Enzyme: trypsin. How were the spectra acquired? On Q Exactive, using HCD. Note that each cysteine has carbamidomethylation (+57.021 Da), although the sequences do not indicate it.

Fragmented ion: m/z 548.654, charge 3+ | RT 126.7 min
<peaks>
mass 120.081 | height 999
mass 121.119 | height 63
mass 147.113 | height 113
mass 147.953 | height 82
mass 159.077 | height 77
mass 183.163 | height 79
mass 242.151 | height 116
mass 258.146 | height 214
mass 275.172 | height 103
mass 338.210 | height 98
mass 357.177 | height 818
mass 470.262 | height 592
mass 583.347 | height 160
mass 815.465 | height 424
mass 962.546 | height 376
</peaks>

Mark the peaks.
147.11 → y1
275.17 → y2
815.47 → y7
357.18 → b3
470.26 → b4
583.35 → b5
258.15 → y2-NH3
242.15 → QL internal
120.08 → F immonium

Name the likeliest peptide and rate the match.
IDQLIVFGEQLIQK
How sure: 99%

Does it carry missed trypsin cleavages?
Zero.